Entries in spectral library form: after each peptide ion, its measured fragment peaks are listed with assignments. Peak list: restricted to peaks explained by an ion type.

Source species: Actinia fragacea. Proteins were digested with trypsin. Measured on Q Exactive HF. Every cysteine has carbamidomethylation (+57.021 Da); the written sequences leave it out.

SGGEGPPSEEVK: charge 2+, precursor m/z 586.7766
mass=102.055 | intensity=29 | id=E immonium; mass=129.102 | intensity=100 | id=y1-H2O; mass=130.086 | intensity=31 | id=y1-NH3; mass=145.060 | intensity=20 | id=b2; mass=147.112 | intensity=80 | id=y1; mass=202.081 | intensity=34 | id=b3
mass=244.092 | intensity=30 | id=internal GGE; mass=688.348 | intensity=44 | id=y6; mass=785.400 | intensity=66 | id=y7; mass=842.421 | intensity=69 | id=y8
Certainty: 0.99

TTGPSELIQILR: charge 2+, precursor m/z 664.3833
mass=102.055 | intensity=22 | id=E immonium; mass=155.081 | intensity=28 | id=internal GP; mass=175.107 | intensity=46 | id=a2; mass=175.118 | intensity=50 | id=y1; mass=185.091 | intensity=38 | id=b2-H2O; mass=203.102 | intensity=21 | id=b2
mass=217.081 | intensity=22 | id=internal SE; mass=242.113 | intensity=34 | id=b3-H2O; mass=529.342 | intensity=70 | id=y4; mass=534.821 | intensity=72 | id=y9++; mass=642.426 | intensity=93 | id=y5; mass=755.508 | intensity=79 | id=y6
mass=884.552 | intensity=44 | id=y7; mass=971.579 | intensity=62 | id=y8; mass=1068.634 | intensity=44 | id=y9; mass=1125.660 | intensity=100 | id=y10
Certainty: 0.99

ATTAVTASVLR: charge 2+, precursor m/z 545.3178
mass=145.097 | intensity=22 | id=a2; mass=155.081 | intensity=10 | id=b2-H2O; mass=173.091 | intensity=26 | id=b2; mass=175.118 | intensity=13 | id=y1; mass=256.128 | intensity=28 | id=b3-H2O; mass=274.138 | intensity=6 | id=b3
mass=327.165 | intensity=19 | id=b4-H2O; mass=345.176 | intensity=9 | id=b4; mass=450.266 | intensity=8 | id=y9-H2O++; mass=474.301 | intensity=15 | id=y4; mass=646.385 | intensity=100 | id=y6; mass=745.453 | intensity=59 | id=y7
mass=816.489 | intensity=37 | id=y8; mass=917.536 | intensity=29 | id=y9
Certainty: 0.99